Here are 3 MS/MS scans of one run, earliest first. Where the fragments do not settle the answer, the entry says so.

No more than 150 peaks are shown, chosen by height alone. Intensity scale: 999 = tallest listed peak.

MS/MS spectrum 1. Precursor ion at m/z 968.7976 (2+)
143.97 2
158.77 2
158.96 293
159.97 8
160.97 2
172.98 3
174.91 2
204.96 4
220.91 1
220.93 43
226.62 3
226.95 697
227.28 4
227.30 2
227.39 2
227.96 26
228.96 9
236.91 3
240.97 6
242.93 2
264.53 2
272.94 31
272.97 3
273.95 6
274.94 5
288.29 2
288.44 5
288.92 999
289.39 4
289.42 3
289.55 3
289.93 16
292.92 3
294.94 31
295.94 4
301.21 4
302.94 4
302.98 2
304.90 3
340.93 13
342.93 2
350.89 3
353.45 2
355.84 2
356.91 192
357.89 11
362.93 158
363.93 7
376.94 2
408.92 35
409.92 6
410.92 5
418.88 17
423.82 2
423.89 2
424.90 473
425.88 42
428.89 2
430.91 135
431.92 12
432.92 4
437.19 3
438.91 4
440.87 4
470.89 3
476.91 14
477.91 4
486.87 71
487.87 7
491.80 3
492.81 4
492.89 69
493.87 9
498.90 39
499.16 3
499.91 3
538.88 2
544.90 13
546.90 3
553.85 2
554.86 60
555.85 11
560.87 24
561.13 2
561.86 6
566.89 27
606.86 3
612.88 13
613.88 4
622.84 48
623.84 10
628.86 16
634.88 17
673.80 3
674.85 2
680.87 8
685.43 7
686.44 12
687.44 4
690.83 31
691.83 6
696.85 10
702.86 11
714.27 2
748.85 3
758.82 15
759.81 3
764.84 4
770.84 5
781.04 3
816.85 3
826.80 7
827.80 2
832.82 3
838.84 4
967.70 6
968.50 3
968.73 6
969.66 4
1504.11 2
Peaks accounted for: none made
Sequences that fit: not identified

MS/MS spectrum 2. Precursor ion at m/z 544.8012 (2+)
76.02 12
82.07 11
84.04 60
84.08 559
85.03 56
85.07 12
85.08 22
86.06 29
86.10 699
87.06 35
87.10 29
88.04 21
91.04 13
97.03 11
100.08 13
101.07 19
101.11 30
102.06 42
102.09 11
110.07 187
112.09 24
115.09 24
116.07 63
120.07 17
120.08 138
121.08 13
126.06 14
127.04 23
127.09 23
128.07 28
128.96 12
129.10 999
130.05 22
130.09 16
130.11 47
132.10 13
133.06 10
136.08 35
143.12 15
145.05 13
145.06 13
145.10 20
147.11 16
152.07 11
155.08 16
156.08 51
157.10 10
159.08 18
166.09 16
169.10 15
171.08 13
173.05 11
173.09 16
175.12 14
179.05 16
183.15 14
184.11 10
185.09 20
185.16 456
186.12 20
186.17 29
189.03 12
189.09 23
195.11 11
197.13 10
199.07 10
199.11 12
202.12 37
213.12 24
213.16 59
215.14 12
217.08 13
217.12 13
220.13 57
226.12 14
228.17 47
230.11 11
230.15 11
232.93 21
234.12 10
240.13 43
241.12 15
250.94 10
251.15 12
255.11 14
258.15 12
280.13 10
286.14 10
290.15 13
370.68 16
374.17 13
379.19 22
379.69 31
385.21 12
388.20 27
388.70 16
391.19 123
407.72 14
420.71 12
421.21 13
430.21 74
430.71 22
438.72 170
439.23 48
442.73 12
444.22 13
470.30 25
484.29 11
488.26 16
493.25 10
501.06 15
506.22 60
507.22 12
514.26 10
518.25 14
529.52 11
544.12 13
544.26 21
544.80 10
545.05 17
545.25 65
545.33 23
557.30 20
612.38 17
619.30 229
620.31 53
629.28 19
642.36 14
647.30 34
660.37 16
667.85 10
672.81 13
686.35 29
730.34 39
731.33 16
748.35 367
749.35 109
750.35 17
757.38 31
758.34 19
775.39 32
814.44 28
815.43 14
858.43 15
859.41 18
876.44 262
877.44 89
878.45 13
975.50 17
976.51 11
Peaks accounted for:
120.07  y1
391.19  y3
506.22  y4
619.30  y5
748.35  y6
876.44  y7
438.72  y7++
975.50  y8
488.26  y8++
213.16  b2
470.30  b4
102.06  y1-H2O
217.08  y2-H2O
374.17  y3-NH3
730.34  y6-H2O
858.43  y7-H2O
859.41  y7-NH3
430.21  y7-NH3++
185.16  a2
544.80  p++
228.17  int VK
230.15  int KE-CO
240.13  int KE-H2O
258.15  int KE
84.04  Imm-E-H2O
84.08  Imm-K-NH3
86.10  Imm-L/I
88.04  Imm-D
101.11  Imm-K
112.09  Imm-R-NH3
85.08  Imm-K-NH3 isotope
87.10  Imm-L/I isotope
186.17  a2 isotope
430.71  y7-NH3++ isotope
439.23  y7++ isotope
507.22  y4 isotope
620.31  y5 isotope
749.35  y6 isotope
750.35  y6 2nd isotope
877.44  y7 isotope
878.45  y7 2nd isotope
976.51  y8 isotope
Sequences that fit:
* LVKELDRDT: very high
Formula: C46H81N13O17
Protein: Alpha-1-antitrypsin (SERPINA1, P01009)
Residues: 196-204
Taxon: Homo sapiens

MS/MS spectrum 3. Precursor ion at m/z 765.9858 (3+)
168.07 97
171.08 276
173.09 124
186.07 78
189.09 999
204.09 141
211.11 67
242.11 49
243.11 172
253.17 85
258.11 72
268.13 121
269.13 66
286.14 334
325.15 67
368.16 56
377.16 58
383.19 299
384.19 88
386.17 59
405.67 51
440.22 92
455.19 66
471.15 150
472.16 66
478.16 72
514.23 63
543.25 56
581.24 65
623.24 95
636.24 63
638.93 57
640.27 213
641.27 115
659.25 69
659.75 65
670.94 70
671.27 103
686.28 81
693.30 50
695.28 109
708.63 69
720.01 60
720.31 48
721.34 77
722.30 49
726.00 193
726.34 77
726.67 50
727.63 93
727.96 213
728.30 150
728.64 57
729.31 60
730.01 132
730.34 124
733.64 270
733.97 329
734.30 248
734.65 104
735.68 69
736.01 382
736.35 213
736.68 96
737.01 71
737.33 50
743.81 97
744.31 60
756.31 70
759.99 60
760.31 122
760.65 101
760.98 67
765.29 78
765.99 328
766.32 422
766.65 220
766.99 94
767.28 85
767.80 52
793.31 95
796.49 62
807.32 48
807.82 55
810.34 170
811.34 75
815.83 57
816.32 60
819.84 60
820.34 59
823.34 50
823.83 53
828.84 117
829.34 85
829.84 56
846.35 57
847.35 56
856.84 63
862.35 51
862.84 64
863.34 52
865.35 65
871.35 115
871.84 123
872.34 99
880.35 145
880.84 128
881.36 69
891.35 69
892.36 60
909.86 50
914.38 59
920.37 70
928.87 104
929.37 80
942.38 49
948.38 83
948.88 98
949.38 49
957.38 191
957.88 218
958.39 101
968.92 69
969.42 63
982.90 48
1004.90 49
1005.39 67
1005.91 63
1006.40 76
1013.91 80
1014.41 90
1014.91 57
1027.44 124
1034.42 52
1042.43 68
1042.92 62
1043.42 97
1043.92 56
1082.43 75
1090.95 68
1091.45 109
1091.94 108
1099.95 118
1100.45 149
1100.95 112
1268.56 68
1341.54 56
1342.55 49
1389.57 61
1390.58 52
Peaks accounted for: none made
Sequences that fit: no reliable match

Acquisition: Source organism: Homo sapiens. Urine from two healthy volunteers and eight chronic kidney disease patients was analysed by CE-MS/MS to identify naturally occurring O-linked glycopeptides, mainly from IGF2. The design is a small discovery set, with associations tested in a separate large urinary peptide database. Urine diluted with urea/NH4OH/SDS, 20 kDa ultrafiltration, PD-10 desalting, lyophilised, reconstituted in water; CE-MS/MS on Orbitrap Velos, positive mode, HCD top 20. Recorded for this sample: material: urine; method: CE-MS/MS, Orbitrap Velos, positive mode, HCD. Take into account that no protease digestion was applied to these peptides.